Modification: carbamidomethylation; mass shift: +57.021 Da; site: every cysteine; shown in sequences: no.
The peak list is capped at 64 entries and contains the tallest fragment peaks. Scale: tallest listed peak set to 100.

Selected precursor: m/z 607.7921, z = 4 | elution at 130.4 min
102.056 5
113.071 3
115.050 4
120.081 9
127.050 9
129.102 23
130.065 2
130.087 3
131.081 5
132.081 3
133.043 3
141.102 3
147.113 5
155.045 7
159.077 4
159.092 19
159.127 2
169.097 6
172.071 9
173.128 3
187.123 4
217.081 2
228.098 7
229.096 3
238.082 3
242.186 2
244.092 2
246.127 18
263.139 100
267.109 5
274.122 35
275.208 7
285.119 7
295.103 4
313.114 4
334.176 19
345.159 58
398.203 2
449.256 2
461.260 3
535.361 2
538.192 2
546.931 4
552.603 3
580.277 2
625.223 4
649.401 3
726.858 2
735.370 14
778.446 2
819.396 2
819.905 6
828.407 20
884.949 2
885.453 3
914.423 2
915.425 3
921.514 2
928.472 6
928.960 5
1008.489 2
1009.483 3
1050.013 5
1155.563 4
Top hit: GNGTGGESIWGEKFDDENFIKK
Confidence: secure
Lower-ranked matches: none in contention
Elemental formula: C107H158N28O37; Monoisotopic mass: 2427.1343 Da; Error: +2.1 ppm; Share of listed intensity explained: 34%; Backbone bonds with an ion: 14 of 21; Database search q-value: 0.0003; Source protein: Peptidyl-prolyl cis-trans isomerase (LOC112286378, A0A7I4FBW4); Location: 108-129; Organism: Physcomitrium patens
Ions assigned:
102.056 5 Imm-E
113.071 3 unassigned
115.050 4 unassigned
120.081 9 Imm-F
127.050 9 unassigned
129.102 23 y1-H2O
130.065 2 unassigned
130.087 3 y1-NH3
131.081 5 unassigned
132.081 3 unassigned
133.043 3 unassigned
141.102 3 unassigned
147.113 5 y1
155.045 7 b2-NH3
159.077 4 unassigned
159.092 19 Imm-W
159.127 2 unassigned
169.097 6 unassigned
172.071 9 b2
173.128 3 unassigned
187.123 4 unassigned
217.081 2 unassigned
228.098 7 unassigned
229.096 3 b3
238.082 3 unassigned
242.186 2 unassigned
244.092 2 int GGE
246.127 18 unassigned
263.139 100 unassigned
267.109 5 unassigned
274.122 35 unassigned
275.208 7 y2
285.119 7 unassigned
295.103 4 unassigned
313.114 4 b4-NH3
334.176 19 unassigned
345.159 58 unassigned
398.203 2 unassigned
449.256 2 unassigned
461.260 3 unassigned
535.361 2 y4
538.192 2 unassigned
546.931 4 unassigned
552.603 3 y13 3+
580.277 2 unassigned
625.223 4 unassigned
649.401 3 y5
726.858 2 y12-NH3 2+
735.370 14 y12 2+
778.446 2 y6
819.396 2 y13-H2O 2+
819.905 6 y13-NH3 2+
828.407 20 y13 2+
884.949 2 y14 2+
885.453 3 y14 2+ 13C
914.423 2 unassigned
915.425 3 unassigned
921.514 2 unassigned
928.472 6 y15 2+
928.960 5 unassigned
1008.489 2 y8
1009.483 3 unassigned
1050.013 5 y18 2+
1155.563 4 y9

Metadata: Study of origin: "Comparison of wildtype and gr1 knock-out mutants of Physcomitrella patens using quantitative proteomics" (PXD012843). Organism(s): Physcomitrium patens. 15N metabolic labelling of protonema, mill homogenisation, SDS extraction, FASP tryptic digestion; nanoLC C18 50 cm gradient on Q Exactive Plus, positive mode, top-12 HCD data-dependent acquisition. Sample details: material: protonema; treatment: high light; time: 1 h; mixed genotypes: wild type background (plastid roGFP2 sensor line) and gr1 knockout. The proteins underwent trypsin digestion. Frag. method: HCD.